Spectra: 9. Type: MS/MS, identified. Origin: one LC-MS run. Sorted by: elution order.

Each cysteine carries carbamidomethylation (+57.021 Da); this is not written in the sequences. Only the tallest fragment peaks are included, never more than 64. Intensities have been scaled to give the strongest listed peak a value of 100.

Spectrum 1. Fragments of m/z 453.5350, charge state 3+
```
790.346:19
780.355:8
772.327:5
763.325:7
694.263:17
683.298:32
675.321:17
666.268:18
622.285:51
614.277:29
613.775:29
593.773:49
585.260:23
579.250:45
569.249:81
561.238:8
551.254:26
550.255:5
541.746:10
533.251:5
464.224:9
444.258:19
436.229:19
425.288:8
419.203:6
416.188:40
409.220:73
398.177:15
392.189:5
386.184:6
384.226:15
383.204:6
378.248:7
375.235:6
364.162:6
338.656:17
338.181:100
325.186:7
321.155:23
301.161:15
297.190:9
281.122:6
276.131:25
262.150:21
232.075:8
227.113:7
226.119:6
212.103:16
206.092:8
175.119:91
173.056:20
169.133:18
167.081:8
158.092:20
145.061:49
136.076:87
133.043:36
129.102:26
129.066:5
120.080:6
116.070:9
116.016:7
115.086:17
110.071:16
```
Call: N(deam)GSRYPNCAYR
P(correct): 99%
PTMs: deamidation on N1
Bond coverage: 10 of 10
Protein's organism: Homo sapiens
Observed mass: 1357.583 Da
Annotation:
133.043  Imm-C(cam)
136.076  Imm-Y
145.061  a2
158.092  y1-NH3
173.056  b2
175.119  y1
212.103  int. PN
232.075  int. CA
281.122  b5-H2O^2
301.161  int. GSR
321.155  y2-NH3
338.181  y2
338.656  b6^2
392.189  y3-NH3
398.177  b4-H2O
409.220  y3
416.188  b4
464.224  int. GSRY
541.746  y8-NH3^2
550.255  y8^2
551.254  a5
561.238  b5-H2O
569.249  y4
579.250  b5
585.260  y9-NH3^2
593.773  y9^2
613.775  y10-NH3^2
614.277  y10-NH3^2 M+1
622.285  y10^2
666.268  y5-NH3
683.298  y5
763.325  y6-NH3
772.327  b7-H2O
790.346  b7

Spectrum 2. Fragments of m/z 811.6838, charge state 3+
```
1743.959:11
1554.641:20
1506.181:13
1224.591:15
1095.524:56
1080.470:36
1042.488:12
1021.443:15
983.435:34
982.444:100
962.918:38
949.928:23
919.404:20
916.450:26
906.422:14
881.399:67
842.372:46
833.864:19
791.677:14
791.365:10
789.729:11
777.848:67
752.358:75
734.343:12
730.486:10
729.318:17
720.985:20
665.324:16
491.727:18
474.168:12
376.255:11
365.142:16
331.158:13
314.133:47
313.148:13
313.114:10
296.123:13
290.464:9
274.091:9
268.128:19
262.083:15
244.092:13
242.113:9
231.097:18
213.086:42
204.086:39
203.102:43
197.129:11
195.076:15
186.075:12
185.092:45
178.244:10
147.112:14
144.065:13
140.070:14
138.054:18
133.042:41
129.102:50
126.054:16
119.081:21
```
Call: (carb)-ETTCSKESNEELTESCETKK
P(correct): 99%
PTMs: carbamylation on the N-terminus
Bond coverage: 14 of 19
Protein's organism: Homo sapiens
Observed mass: 2432.030 Da
Annotation:
129.102  y1-H2O
133.042  Imm-C(cam)
147.112  y1
185.092  int. TT-H2O
203.102  int. TT
213.086  int. TE-H2O
231.097  int. TE
244.092  int. NE
262.083  int. TC
376.255  y3
491.727  y8^2
665.324  y5
734.343  y12^2
752.358  y6
777.848  y13^2
833.864  y14-NH3^2
842.372  y14^2
881.399  y7
906.422  y15^2
949.928  y16^2
982.444  y8
1021.443  y17-NH3^2
1080.470  y18^2
1095.524  y9
1224.591  y10

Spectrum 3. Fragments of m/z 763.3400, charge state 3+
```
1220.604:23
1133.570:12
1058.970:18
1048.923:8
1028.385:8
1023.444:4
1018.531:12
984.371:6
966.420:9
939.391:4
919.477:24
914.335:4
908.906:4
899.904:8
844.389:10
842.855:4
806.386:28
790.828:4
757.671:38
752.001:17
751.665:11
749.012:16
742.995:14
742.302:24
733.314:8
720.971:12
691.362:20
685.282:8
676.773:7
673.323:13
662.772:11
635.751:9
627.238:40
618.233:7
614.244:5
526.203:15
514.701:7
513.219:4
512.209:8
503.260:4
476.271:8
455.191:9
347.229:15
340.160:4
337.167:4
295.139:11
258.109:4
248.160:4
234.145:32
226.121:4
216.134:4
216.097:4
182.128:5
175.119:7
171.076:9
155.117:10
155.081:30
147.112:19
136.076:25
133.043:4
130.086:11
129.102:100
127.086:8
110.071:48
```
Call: (carb)-KANDESNEHSDVIDSQELSK
P(correct): 90%
PTMs: carbamylation on the N-terminus
Bond coverage: 16 of 19
Protein's organism: Homo sapiens
Observed mass: 2286.998 Da
Annotation:
110.071  Imm-H
129.102  y1-H2O
130.086  y1-NH3
147.112  y1
216.097  int. SQ
216.134  y2-H2O
226.121  b2-NH3
234.145  y2
258.109  int. QE
340.160  b3-NH3
347.229  y3
455.191  b4-NH3
476.271  y4
526.203  b9-NH3^2
627.238  b11-NH3^2
635.751  b11^2
676.773  b12-NH3^2
685.282  b12^2
691.362  y6
733.314  b13-NH3^2
757.671  precursor-NH3^3
790.828  b14-NH3^2
806.386  y7
842.855  b15^2
844.389  y15^2
899.904  y16-H2O^2
908.906  y16^2
914.335  b8-NH3
919.477  y8
966.420  y17^2
1018.531  y9
1023.444  y18^2
1058.970  y19^2
1133.570  y10
1220.604  y11

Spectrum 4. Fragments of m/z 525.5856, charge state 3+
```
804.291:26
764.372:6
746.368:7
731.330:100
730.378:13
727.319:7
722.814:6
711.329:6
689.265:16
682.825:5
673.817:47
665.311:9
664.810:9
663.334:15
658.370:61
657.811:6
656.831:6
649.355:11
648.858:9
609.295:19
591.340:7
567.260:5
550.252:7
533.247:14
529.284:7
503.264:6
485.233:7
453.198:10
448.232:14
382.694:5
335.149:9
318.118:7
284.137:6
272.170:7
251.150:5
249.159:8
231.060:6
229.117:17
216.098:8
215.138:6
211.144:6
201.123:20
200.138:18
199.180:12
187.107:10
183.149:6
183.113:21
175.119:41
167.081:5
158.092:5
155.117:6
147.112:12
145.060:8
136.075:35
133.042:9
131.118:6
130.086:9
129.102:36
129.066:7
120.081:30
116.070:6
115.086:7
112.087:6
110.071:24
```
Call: IDECQRDPLLCR
P(correct): 99%
PTMs: only the fixed ones
Bond coverage: 8 of 11
Protein's organism: Homo sapiens
Observed mass: 1573.735 Da
Annotation:
112.087  Imm-R-NH3
133.042  Imm-C(cam)
158.092  y1-NH3
175.119  y1
183.149  int. PL-CO
201.123  a2
211.144  int. PL
229.117  b2
335.149  y2
448.232  y3
529.284  y8^2
609.295  y9^2
658.370  y5
664.810  y10-H2O^2
665.311  y10-NH3^2
673.817  y10^2
722.814  y11-NH3^2
731.330  y11^2

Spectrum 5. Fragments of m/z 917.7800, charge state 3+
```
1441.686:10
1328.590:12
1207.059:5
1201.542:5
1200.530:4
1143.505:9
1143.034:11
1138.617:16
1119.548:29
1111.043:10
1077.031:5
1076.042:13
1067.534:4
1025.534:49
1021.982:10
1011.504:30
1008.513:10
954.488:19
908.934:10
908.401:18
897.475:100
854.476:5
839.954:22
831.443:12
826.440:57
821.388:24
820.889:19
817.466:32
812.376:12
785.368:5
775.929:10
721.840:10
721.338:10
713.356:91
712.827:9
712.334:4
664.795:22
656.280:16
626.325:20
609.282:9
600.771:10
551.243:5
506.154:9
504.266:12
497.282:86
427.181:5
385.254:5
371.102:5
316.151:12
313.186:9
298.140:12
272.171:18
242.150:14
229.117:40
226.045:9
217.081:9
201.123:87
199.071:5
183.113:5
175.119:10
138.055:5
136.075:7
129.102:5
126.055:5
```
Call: (ac)-SRDLSENNDQRQQLQALSEPQPR
P(correct): 90%
PTMs: acetylation on the N-terminus
Bond coverage: 15 of 22
Protein's organism: Homo sapiens
Observed mass: 2750.318 Da
Annotation:
175.119  y1
183.113  int. LS-H2O
199.071  int. SE-H2O
201.123  int. LS
217.081  int. SE
229.117  int. DL
242.150  int. QL
272.171  y2
298.140  int. DLS-H2O
313.186  int. LQA
316.151  int. DLS
497.282  y4
504.266  y9-H2O^2
626.325  y5
712.334  b6-H2O
713.356  y6
775.929  y13^2
826.440  y7
831.443  y14-NH3^2
839.954  y14^2
897.475  y8
954.488  y16^2
1008.513  y9-NH3
1011.504  y17^2
1025.534  y9
1076.042  y18^2
1111.043  y19-NH3^2
1119.548  y19^2
1138.617  y10

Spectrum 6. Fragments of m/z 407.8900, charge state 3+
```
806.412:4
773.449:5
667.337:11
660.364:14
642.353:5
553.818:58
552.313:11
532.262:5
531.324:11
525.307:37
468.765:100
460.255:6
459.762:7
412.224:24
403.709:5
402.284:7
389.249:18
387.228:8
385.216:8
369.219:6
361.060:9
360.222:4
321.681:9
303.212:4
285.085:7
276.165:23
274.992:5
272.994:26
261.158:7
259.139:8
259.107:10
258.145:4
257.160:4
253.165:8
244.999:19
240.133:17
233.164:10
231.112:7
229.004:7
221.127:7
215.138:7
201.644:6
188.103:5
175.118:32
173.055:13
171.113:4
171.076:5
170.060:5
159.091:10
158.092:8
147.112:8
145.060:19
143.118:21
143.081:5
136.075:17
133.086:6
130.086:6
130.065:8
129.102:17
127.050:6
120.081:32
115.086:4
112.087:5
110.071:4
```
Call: N(deam)GLLRDYLTR
P(correct): 99%
PTMs: deamidation on N1
Bond coverage: 9 of 9
Protein's organism: Homo sapiens
Observed mass: 1220.648 Da
Annotation:
112.087  Imm-R-NH3
136.075  Imm-Y
143.118  int. GL-CO
145.060  a2
158.092  y1-NH3
171.113  int. GL
173.055  b2
175.118  y1
215.138  int. LT
258.145  a3
259.139  y2-NH3
276.165  y2
385.216  int. LRD
389.249  y3
403.709  y6-NH3^2
412.224  y6^2
459.762  y7-H2O^2
460.255  y7-NH3^2
468.765  y7^2
525.307  y8^2
552.313  y4
553.818  y9^2
667.337  y5
806.412  y6-NH3

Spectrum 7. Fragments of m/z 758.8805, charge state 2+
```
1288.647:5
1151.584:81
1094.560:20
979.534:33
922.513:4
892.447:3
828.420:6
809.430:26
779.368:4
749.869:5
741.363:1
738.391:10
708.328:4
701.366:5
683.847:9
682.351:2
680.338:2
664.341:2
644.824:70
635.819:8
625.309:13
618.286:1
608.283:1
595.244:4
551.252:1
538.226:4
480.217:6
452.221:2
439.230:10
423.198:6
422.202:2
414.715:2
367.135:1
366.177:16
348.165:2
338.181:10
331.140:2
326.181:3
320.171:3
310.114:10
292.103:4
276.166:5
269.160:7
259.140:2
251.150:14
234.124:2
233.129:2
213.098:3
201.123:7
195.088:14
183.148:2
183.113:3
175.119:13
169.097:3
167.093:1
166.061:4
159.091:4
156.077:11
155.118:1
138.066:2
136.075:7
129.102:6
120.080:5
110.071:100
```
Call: N(deam)LHGDGIALWYTR
P(correct): 99%
PTMs: deamidation on N1
Bond coverage: 12 of 12
Protein's organism: Homo sapiens
Observed mass: 1515.746 Da
Annotation:
110.071  Imm-H
136.075  Imm-Y
159.091  Imm-W
167.093  int. HG-CO
175.119  y1
195.088  int. HG
201.123  a2
251.150  int. LH
259.140  y2-NH3
276.166  y2
310.114  int. HGD
338.181  a3
348.165  b3-H2O
366.177  b3
367.135  int. HGDG
422.202  y3-NH3
423.198  b4
439.230  y3
538.226  b5
595.244  b6
608.283  y4-NH3
625.309  y4
635.819  y11-H2O^2
644.824  y11^2
680.338  a7
701.366  y12^2
708.328  b7
738.391  y5
749.869  precursor-H2O^2
779.368  b8
809.430  y6
892.447  b9
922.513  y7
979.534  y8
1094.560  y9
1151.584  y10
1288.647  y11

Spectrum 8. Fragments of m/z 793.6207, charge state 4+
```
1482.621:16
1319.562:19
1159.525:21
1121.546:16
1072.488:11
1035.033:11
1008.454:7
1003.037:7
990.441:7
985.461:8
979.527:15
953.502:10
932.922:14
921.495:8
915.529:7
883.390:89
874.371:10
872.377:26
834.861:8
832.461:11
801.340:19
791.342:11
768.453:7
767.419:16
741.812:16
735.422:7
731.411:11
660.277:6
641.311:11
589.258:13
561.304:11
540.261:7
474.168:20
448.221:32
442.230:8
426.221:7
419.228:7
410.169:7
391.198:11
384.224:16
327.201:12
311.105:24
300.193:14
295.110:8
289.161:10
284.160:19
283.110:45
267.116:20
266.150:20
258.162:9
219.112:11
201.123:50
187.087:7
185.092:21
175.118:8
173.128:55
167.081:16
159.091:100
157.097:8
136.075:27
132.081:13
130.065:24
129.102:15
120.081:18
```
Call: TVVFDTGSSNLWVPSVYCSSLACTNHNR
P(correct): 99%
PTMs: only the fixed ones
Bond coverage: 20 of 27
Observed mass: 3170.454 Da
Annotation:
120.081  Imm-F
136.075  Imm-Y
157.097  int. PS-CO
159.091  Imm-W
167.081  int. PS-H2O
173.128  a2
175.118  y1
185.092  int. PS
201.123  b2
266.150  int. VPS-H2O
284.160  int. VPS
289.161  y2
300.193  b3
426.221  y3
540.261  y4
589.258  y15^3
641.311  y5
660.277  y11^2
741.812  y12^2
791.342  y13^2
801.340  y6
834.861  y14^2
872.377  y7
883.390  y15^2
932.922  y16^2
985.461  y8
990.441  b10-H2O
1008.454  b10
1072.488  y9
1121.546  b11
1159.525  y10
1319.562  y11
1482.621  y12

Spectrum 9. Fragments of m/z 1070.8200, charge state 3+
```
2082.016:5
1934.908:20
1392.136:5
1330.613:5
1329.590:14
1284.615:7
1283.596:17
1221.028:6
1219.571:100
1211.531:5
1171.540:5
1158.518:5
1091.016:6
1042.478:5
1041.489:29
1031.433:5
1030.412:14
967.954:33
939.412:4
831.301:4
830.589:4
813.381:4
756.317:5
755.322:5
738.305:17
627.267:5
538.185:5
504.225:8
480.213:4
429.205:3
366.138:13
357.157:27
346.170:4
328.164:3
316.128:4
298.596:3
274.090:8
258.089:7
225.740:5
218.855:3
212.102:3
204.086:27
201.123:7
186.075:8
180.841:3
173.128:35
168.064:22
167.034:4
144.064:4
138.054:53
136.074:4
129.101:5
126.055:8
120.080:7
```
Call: TVGGNSEGAPCVFPFTFLGNKYESCTSAGR
P(correct): 90%
PTMs: only the fixed ones
Bond coverage: 11 of 29
Protein's organism: Homo sapiens
Observed mass: 3209.438 Da
Annotation:
120.080  Imm-F
136.074  Imm-Y
173.128  a2
201.123  b2
258.089  int. PC
357.157  int. PCV
429.205  b5
504.225  int. PCVF
627.267  b7-H2O
738.305  y7
755.322  b9-H2O
756.317  b9-NH3
967.954  y17^2
1030.412  b11
1041.489  y18^2
1091.016  b21^2
1158.518  y10
1219.571  y21^2
1283.596  y23^2
1329.590  y12
1934.908  y17
2082.016  y18

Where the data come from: The sample was sourced from Homo sapiens. Recorded for this sample: material: urine; clinical group: healthy; extract: protein fraction (ultrafiltration retentate, digested); fraction: fraction 6; method: LC-MS/MS, Q Exactive. Fragmentation = HCD.